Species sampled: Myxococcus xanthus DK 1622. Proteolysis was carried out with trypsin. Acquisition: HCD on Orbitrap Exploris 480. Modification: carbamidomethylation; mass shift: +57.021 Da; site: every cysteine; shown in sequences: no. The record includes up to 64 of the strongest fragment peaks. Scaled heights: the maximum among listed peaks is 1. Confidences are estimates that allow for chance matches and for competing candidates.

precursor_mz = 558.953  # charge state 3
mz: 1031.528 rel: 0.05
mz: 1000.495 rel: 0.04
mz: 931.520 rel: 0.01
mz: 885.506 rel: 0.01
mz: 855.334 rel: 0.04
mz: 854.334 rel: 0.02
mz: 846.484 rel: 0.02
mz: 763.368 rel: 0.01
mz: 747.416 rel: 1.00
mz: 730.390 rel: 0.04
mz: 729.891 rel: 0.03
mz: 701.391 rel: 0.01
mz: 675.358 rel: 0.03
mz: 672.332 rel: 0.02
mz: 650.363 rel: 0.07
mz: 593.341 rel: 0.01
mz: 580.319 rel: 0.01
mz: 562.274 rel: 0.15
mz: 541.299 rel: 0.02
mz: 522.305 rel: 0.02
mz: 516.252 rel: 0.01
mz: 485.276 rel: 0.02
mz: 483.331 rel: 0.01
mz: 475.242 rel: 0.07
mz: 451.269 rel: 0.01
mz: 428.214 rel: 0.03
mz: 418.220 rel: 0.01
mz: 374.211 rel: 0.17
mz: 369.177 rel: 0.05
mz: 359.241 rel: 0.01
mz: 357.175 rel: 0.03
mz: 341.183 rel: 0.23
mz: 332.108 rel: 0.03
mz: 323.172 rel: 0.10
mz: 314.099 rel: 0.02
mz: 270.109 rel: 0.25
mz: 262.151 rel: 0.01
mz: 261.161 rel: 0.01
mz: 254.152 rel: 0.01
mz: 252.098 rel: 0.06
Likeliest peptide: DTDLAKPTSALSGGWR
Chance of being right: 0.99
Modifications: none | Theoretical neutral mass: 1673.8373 Da | Share of listed intensity explained: 17% | Bonds covered: 8 of 15 | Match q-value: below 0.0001 | Protein: Probable ATP-binding protein YbiT (MXAN_3339, Q1D735) | Protein's organism: Myxococcus xanthus | Precursor neutral mass: 1673.837 Da
Fragment assignments:
562.274: y5+
475.242: y4+
1031.528: y10+
730.390: y14++ iso1
1000.495: b10+
675.358: y6+
332.108: b3+
729.891: y14++
314.099: b3-H2O+
418.220: y3+
580.319: y11++
Probable second peptide in the scan: DGPVPGAAYLR, 2+, precursor 558.30. Ions: b3+ 270.109, b4+ 369.177, y3+ 451.269, y4+ 522.305, y5+ 593.341, y6+ 650.363, y7+ 747.416, y8+ 846.484